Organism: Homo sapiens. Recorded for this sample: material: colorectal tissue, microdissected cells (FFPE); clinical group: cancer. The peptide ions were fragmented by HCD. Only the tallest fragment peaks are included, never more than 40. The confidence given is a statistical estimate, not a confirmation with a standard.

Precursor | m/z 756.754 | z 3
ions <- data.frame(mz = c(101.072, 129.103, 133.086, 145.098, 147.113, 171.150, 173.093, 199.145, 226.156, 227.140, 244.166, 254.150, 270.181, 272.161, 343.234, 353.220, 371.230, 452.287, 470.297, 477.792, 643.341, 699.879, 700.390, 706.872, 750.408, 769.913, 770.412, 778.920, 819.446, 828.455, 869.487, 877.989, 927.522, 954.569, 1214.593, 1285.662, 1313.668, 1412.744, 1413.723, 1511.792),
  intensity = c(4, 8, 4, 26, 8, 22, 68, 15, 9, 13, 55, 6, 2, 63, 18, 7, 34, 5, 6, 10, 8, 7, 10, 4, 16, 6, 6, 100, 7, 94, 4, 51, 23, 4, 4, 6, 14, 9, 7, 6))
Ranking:
#1 NKTAVVVGTITDDVRVQEVPK (confidence 90%)
Elemental formula: C98H170N28O33
Matched intensity: 89%
Order not fixed by the main ion series: N1-A4, T11-D13, V14-E18
Fragment ions: immonium Q (101.072), y1-H2O (129.103), internal TA-CO (145.098), y1 (147.113), internal VV-CO (171.150), internal TA (173.093), internal VV (199.145), y2-H2O (226.156), y2-NH3 (227.140), y2 (244.166), internal TAV-H2O (254.150), internal AVV (270.181), internal TAV (272.161), y3 (343.234), internal TAVV (371.230), y8++ (477.792), y11++ (643.341), y12++ (699.879), y13++ (750.408), y14-H2O++ (769.913), y14-NH3++ (770.412), y14++ (778.920), y15-H2O++ (819.446), y15++ (828.455), y16++ (877.989), y17++ (927.522), y8 (954.569)